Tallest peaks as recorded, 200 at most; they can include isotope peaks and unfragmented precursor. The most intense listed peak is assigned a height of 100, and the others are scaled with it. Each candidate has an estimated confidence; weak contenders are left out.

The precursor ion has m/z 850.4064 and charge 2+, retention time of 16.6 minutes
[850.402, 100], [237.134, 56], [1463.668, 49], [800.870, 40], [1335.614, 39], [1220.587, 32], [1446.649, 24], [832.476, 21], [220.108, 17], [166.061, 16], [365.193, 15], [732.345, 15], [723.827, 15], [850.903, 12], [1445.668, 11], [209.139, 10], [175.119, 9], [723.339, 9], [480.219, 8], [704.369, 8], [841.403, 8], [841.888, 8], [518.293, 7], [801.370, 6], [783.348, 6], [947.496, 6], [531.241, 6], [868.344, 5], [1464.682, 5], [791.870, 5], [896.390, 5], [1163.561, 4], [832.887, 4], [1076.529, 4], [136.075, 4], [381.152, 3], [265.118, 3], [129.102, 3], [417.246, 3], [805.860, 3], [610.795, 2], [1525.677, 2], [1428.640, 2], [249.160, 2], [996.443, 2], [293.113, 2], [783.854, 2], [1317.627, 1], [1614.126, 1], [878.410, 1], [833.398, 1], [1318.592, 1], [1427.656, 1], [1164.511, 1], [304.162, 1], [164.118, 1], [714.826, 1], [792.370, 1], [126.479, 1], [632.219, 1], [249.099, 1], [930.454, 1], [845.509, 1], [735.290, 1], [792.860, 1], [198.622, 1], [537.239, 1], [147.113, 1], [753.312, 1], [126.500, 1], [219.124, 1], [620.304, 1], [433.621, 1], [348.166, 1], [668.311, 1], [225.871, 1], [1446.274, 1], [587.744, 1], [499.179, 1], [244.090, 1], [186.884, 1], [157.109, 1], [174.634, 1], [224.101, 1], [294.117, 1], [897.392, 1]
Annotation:
175.119  y1
304.162  y2
417.246  y3
518.293  y4
704.369  y5
832.476  y6
947.496  y7
1076.529  y8
1163.561  y9
1220.587  y10
610.795  y10(2+)
1335.614  y11
668.311  y11(2+)
1463.668  y12
732.345  y12(2+)
800.870  y13(2+)
237.134  b2
365.193  b3
480.219  b4
537.239  b5
753.312  b7
868.344  b8
996.443  b9
1525.677  b13
157.109  y1-H2O
930.454  y7-NH3
1317.627  y11-H2O
1318.592  y11-NH3
1445.668  y12-H2O
1446.649  y12-NH3
723.339  y12-H2O(2+)
723.827  y12-NH3(2+)
791.870  y13-H2O(2+)
219.124  b2-H2O
348.166  b3-NH3
735.290  b7-H2O
1164.511  b10-H2O
209.139  a2
841.403  p-H2O(2+)
841.888  p-NH3(2+)
850.402  p(2+)
244.090  internal-QD
381.152  internal-HQD
792.370  y13-H2O(2+) 13C
801.370  y13(2+) 13C
850.903  p(2+) 13C
1464.682  y12 13C
Best match: VHQDGSEDKWTLER (very strong, 99%)
Calculated mass: 1698.7962 Da
Explained intensity: 85%
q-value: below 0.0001
Order not fixed by the main ion series: none

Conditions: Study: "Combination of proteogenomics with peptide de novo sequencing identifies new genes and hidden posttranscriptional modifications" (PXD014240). Species: Sordaria macrospora. Conditions of this sample: strain: R19027 (wild type); genotype: wild type; genome: PRJNA391581; material: mycelium; time: 7 days; medium: BMM liquid medium; method: trypsin digestion, pH 8. The digesting enzyme was trypsin.